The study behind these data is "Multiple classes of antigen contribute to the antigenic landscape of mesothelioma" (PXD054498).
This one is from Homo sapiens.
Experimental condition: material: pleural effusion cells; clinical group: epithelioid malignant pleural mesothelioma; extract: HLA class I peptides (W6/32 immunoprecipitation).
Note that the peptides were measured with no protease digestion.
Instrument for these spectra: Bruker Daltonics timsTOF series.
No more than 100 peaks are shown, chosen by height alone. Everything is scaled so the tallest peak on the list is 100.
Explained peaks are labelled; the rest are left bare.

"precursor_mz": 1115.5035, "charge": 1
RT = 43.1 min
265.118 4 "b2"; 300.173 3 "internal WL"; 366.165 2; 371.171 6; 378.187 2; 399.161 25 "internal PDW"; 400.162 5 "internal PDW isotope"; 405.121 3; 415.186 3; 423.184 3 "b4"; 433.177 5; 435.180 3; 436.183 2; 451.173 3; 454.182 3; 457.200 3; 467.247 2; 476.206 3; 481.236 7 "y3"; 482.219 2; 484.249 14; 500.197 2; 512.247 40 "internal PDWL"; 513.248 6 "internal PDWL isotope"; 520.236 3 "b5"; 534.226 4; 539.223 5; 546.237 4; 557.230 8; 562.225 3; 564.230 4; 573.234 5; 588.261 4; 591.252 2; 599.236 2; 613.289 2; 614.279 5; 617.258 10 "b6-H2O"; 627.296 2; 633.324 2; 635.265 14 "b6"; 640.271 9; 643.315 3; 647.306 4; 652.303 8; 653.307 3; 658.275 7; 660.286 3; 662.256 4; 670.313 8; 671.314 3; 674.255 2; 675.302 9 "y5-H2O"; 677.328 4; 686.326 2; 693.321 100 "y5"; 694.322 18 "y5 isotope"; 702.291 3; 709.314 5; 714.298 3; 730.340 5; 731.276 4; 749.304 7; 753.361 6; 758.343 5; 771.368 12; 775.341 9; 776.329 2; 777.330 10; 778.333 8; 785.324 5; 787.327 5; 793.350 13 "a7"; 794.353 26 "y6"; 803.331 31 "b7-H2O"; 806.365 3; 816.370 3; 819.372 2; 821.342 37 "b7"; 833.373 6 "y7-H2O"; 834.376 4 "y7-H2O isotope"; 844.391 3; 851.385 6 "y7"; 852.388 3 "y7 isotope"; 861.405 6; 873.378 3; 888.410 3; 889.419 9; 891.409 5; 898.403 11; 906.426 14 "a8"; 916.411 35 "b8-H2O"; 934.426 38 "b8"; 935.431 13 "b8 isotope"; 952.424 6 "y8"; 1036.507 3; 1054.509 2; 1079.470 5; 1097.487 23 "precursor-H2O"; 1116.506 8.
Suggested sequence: YTGTPDWLY
Reliability: secure
Not ruled out: n/a
Elemental formula: C54H70N10O16; Monoisotopic mass: 1114.4971 Da; Mass error: -0.8 ppm; Matched intensity: 61%; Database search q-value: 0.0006; Precursor neutral mass: 1114.496 Da; Order not shown by the fragments: none